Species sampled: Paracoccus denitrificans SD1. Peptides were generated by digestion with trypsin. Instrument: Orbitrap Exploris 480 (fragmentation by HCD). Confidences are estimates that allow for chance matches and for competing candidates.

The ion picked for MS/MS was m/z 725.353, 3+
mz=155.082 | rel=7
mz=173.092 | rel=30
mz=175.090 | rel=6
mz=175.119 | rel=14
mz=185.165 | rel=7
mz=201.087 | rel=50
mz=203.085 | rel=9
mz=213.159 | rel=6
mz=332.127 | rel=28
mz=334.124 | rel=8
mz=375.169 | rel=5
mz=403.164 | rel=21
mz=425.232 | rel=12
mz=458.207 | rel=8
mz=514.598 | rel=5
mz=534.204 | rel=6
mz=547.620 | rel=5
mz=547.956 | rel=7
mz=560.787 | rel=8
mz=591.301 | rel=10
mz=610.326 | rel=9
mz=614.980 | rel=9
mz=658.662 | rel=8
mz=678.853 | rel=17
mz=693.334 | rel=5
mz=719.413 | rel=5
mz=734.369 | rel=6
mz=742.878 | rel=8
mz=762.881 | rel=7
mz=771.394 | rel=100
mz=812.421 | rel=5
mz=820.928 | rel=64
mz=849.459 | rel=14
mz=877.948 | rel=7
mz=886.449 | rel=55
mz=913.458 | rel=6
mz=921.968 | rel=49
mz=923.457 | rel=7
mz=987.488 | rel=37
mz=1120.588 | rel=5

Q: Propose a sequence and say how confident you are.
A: AEMAMVGQHVGVDIEEFRR (prob. 0.99)

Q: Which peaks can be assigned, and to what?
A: {"a(2)": 173.092, "internal-MA-CO": 175.090, "y(1)": 175.119, "b(2)": 201.087, "internal-MA": 203.085, "b(3)": 332.127, "internal-MAM": 334.124, "a(4)": 375.169, "b(4)": 403.164, "y(6)++": 425.232, "b(5)": 534.204, "y(9)++": 560.787, "y(10)++": 610.326, "y(16)+++": 614.980, "y(17)+++": 658.662, "y(11)++": 678.853, "y(12)-NH3++": 734.369, "y(12)++": 742.878, "y(13)-NH3++": 762.881, "y(13)++": 771.394, "y(14)-NH3++": 812.421, "y(14)++": 820.928, "y(6)": 849.459, "y(15)++": 886.449, "y(16)-NH3++": 913.458, "y(16)++": 921.968, "y(17)++": 987.488}